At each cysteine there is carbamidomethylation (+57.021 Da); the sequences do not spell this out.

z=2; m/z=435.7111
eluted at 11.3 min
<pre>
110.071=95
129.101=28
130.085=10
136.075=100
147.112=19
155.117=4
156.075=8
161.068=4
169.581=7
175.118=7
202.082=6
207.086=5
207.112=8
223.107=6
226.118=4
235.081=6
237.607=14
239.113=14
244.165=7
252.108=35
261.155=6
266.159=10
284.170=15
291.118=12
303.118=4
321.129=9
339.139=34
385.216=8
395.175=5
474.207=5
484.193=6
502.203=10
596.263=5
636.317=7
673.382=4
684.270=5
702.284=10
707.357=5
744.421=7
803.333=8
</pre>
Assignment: YATTDTAK 90%
Elemental formula: C37H59N9O15
Monoisotopic mass: 869.4131 Da
Precursor error: -6.2 ppm
Backbone bonds with an ion: 3 of 7
Species: Homo sapiens
Fragment matches: y1 = 147.11; y6 = 636.32; y7 = 707.36; y1-H2O = 129.10; y1-NH3 = 130.09; a2 = 207.11; imm. Y = 136.08

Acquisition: The sample was taken from Homo sapiens. Sample conditions: strain: A549; material: cell lysate immunoprecipitate; extract: anti-FLAG immunoprecipitation. Digest: trypsin. Tandem mass spectra were obtained on Orbitrap Exploris 480 by means of HCD fragmentation.